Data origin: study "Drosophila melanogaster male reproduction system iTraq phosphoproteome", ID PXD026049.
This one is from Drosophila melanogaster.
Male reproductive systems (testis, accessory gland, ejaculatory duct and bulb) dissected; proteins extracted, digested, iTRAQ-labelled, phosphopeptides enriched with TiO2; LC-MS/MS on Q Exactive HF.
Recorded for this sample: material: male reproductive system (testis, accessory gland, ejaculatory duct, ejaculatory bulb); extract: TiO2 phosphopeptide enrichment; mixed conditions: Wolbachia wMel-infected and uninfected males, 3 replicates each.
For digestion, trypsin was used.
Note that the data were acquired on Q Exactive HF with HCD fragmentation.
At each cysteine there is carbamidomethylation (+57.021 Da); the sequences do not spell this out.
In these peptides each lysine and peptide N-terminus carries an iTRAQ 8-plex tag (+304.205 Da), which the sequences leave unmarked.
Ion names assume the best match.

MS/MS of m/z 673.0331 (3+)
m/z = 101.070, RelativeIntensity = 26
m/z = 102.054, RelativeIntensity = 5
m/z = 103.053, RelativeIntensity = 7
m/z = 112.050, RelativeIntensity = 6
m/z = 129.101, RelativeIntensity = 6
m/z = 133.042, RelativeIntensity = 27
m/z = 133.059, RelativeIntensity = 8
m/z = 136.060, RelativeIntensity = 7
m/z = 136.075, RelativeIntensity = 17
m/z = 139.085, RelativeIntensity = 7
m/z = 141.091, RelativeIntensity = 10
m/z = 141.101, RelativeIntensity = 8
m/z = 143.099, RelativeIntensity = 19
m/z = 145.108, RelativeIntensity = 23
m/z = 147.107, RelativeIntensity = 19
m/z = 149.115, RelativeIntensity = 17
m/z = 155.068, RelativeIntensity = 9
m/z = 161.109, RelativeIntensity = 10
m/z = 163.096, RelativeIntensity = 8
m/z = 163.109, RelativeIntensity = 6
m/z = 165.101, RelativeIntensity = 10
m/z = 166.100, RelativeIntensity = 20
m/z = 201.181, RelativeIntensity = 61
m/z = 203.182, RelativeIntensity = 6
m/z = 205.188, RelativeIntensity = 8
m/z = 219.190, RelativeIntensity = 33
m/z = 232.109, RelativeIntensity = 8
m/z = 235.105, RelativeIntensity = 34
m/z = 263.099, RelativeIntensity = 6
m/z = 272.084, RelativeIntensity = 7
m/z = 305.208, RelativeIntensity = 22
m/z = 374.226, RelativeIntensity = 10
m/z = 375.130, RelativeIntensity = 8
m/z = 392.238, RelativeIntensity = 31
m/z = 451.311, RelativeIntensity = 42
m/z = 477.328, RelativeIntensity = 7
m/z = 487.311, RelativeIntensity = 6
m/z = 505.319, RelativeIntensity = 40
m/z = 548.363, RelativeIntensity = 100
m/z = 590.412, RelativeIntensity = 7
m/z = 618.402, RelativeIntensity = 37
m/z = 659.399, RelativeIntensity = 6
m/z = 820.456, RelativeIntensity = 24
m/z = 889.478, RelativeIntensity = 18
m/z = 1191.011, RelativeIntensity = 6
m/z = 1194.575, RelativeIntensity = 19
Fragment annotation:
548.363	y2
451.311	y1
505.319	b2
618.402	b3
392.238	b1
133.042	imm C(cam)
101.070	imm Q
820.456	b5
305.208	intact tag
1194.575	b8
375.130	int DCV
590.412	a3
477.328	a2
487.311	b2-18
Suggested sequence: SLLSDCVDFQPK 0.99
Elemental formula: C75[13C]14H145N21[15N]2O27S
Theoretical neutral mass: 2016.0811 Da
Precursor error: -1.8 ppm
Bond coverage: 7 of 11
Neutral mass: 2016.077 Da